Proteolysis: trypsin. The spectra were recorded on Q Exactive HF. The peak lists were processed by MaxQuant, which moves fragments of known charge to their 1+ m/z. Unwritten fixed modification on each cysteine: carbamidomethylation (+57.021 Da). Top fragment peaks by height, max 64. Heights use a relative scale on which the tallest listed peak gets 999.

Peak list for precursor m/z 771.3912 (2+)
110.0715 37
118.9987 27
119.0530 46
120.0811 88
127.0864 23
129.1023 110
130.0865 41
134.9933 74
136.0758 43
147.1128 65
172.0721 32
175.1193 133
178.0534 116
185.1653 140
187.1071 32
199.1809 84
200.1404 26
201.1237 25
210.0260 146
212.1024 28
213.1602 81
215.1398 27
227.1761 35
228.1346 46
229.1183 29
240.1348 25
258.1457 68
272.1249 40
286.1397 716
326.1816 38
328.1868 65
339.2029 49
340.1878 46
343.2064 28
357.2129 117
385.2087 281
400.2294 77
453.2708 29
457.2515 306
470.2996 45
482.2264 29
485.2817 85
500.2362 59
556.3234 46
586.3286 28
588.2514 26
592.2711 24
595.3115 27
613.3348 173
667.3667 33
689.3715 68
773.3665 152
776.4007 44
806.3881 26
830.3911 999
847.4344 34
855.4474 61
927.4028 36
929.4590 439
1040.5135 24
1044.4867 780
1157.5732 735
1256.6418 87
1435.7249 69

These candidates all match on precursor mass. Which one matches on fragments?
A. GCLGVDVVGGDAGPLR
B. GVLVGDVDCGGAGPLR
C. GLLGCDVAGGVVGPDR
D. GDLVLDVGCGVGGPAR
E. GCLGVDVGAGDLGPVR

Best fit: D
b and y ions matched to peaks: 1 for A, 1 for B, 1 for C, 14 for D and 1 for E.

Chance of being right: 99%
Fragment matches:
ion	m/z
y_1	175.1193
int(LV-CO)	185.1653
int(DL-CO)	201.1237
int(GGP)	212.1024
int(LV)	213.1602
int(DL)	229.1183
a_3	258.1457
int(DVG)	272.1249
b_3	286.1397
y_3-NH3	326.1816
int(DLV)	328.1868
y_3	343.2064
a_4	357.2129
b_4	385.2087
y_4	400.2294
y_5	457.2515
y_6	556.3234
b_6-H2O	595.3115
y_7	613.3348
y_8	773.3665
y_9	830.3911
y_10	929.4590
y_11	1044.4867
y_12	1157.5732
y_13	1256.6418